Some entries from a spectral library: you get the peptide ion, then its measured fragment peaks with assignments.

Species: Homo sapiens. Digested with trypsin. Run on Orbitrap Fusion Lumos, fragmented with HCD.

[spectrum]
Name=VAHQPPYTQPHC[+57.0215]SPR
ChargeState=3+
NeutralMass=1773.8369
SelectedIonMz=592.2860
110.071[999](imm. H) 126.055[53] 129.065[45] 129.102[421] 133.044[104](imm. C(cam)) 136.076[114](imm. Y) 138.067[54] 145.098[42] 147.112[61] 155.094[209]
175.119[115](y1+) 191.085[46] 208.109[83] 209.105[86](int AH) 216.097[40] 219.081[59] 225.098[64] 230.114[54](int TQ) 233.129[109](int PY-CO) 235.120[66](int PH)
249.099[69] 255.148[54](y2-NH3+) 261.124[51](int PY) 266.125[304](int HQ) 272.171[46](y2+) 290.161[55](b3-H2O+) 308.172[347](b3+) 325.199[109] 328.652[100](y5++) 337.163[84](int AHQ)
345.171[41] 355.071[133] 359.202[62](y3+) 362.171[46](int PYT) 377.179[89](y6++) 432.697[84](y7-NH3++) 436.231[132](b4+) 441.218[49] 480.249[61] 490.228[46](int PYTQ)
519.238[173](y4+) 533.283[44](b5+) 571.983[47] 587.278[67] 621.791[169](y10++) 656.295[79](y5+) 658.285[47] 661.794[48](y11-NH3++) 662.316[50] 670.315[455](y11++)
688.353[47] 725.352[56] 736.327[80](y6-NH3+) 753.349[601](y6+) 755.362[95] 800.410[43] 864.375[63](y7-NH3+) 881.411[119](y7+) 967.501[73] 982.452[128](y8+)
1016.497[60] 1103.544[64] 1145.518[67](y9+) 1242.563[155](y10+)
Reliability: 99%

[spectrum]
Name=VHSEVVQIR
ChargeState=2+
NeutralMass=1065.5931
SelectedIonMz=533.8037
110.071[908](imm. H) 112.087[37](imm. R-NH3) 115.087[26] 116.070[25] 120.081[75] 129.066[22] 129.102[256] 130.087[99] 133.043[36] 136.076[111]
138.067[38] 141.102[27] 147.113[120] 155.081[25] 156.077[22] 157.134[44] 158.093[61](y1-NH3+) 164.118[71] 166.061[409] 171.113[23]
175.119[227](y1+) 183.149[26] 197.103[22](int HS-CO) 199.181[41] 209.140[217](a2+) 217.082[57](int SE) 220.108[204] 225.098[93](int HS) 228.134[43](int VQ) 237.135[507](b2+)
251.151[22] 271.174[33](y2-NH3+) 272.173[31] 288.204[24](y2+) 294.180[23] 316.150[65](int SEV) 324.167[47](b3+) 381.225[24] 382.211[22] 399.234[27](y3-NH3+)
415.218[27](int SEVV) 416.261[26](y3+) 475.264[178](y8-H2O++) 484.269[214](y8++) 496.231[31] 506.270[23] 515.335[69](y4+) 524.795[28](parent-H2O++) 552.268[26] 565.260[24]
569.266[68] 570.279[62] 614.401[135](y5+) 631.281[37] 640.351[28] 652.285[68] 743.443[210](y6+) 787.387[27] 807.397[26] 812.459[61](y7-H2O+)
825.376[22] 830.473[999](y7+) 840.461[110] 967.526[30](y8+)
Reliability: 99%

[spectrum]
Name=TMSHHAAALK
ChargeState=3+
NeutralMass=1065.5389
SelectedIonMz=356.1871
110.071[109](imm. H) 129.102[85](y1-H2O+) 130.086[106](y1-NH3+) 139.086[13] 147.112[102](y1+) 157.097[169] 197.103[11] 205.101[77](a2+) 208.072[16] 209.104[11]
214.118[14] 225.098[71] 249.185[18] 260.197[31](y2+) 267.000[26] 267.999[59] 268.974[11] 269.978[61] 270.976[27] 280.139[18]
285.010[457] 286.010[999] 287.007[459] 294.903[16] 298.921[11] 312.912[31] 331.235[16](y3+) 338.134[15] 338.884[12] 340.039[43]
341.035[18] 344.146[18] 351.176[33] 362.157[14] 374.082[41] 374.217[35](y7++) 402.273[19](y4+) 417.733[24](y8++) 433.194[12] 457.191[11](b4+)
464.261[21] 473.306[28](y5+) 575.267[30] 576.278[12] 610.366[62](y6+) 635.275[12] 678.294[11] 706.304[21]
Reliability: 99%

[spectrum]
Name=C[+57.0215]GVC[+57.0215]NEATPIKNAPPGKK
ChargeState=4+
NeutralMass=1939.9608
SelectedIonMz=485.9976
110.071[280] 112.087[109] 115.087[70] 116.017[62] 129.102[582](y1-H2O+) 130.086[254](y1-NH3+) 133.043[193](a1+) 136.076[93] 145.098[46] 147.113[165](y1+)
155.082[70] 157.097[69] 173.092[101] 175.105[42] 175.120[72] 183.149[227] 185.103[82] 186.124[73] 194.129[64] 195.114[81]
201.088[84] 203.103[48] 211.145[67] 212.140[140] 218.060[125](b2+) 232.075[65] 233.127[110] 237.135[183] 244.093[57] 254.161[999]
263.671[50](y5++) 282.156[107] 283.177[73](int PGK) 289.135[61](a3+) 303.215[86] 317.128[253](b3+) 351.215[76] 372.202[56] 380.228[119](int PPGK) 398.241[54]
409.673[85] 420.259[53](y8++) 429.282[265](y4+) 453.281[53](int PIKN) 457.236[46] 458.243[95] 469.255[89] 477.158[94](b4+) 521.291[100] 524.321[53](int PIKNA)
525.326[221](y10++) 526.333[365](y5+) 575.852[97](y11++) 591.205[68](b5+) 597.379[86] 610.242[109] 626.768[64] 681.280[191] 703.221[70](b6-NH3+) 711.411[156](y7+)
720.247[81](b6+) 739.363[43] 818.345[98] 839.511[201](y8+)
Reliability: 99%